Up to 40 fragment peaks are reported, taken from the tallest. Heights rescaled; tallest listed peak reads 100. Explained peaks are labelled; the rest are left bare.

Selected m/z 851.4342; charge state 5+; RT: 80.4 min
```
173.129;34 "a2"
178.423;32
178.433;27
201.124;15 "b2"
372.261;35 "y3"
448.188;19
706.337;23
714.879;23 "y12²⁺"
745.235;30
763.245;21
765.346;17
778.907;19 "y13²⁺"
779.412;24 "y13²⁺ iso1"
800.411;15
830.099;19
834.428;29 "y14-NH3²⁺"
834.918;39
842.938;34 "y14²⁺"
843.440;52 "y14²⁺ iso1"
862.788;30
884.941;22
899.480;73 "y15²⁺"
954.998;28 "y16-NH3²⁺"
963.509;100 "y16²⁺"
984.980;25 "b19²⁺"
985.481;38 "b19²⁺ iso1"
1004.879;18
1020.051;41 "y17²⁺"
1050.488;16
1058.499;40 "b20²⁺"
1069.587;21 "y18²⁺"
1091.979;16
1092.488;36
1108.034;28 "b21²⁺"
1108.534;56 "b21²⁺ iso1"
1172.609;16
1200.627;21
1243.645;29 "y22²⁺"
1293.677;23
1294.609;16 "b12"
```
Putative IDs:
#1 SLGFC[Carbamidomethyl]DTTNKGLFQVVSGGM[Oxidation]VLQLQQGDQVWVEKDPKK (prob. 0.90)
Elemental formula: C187H298N50O59S2
Calculated monoisotopic mass: 4252.1297 Da
Error: +1.2 ppm
Intensity explained: 63%
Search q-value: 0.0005
Protein match: Complement C1q subcomponent subunit A (C1QA, P02745)
Organism: Homo sapiens
Neutral mass: 4252.135 Da

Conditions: In terms of species, the sample is from Homo sapiens. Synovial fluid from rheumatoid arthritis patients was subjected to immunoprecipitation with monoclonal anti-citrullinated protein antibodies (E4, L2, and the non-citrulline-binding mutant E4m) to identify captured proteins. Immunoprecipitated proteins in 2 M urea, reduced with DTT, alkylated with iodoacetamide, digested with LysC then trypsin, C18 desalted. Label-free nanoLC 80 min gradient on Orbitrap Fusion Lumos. Cleavage enzyme: trypsin. The spectra come from Orbitrap Fusion Lumos, and fragmentation was by HCD.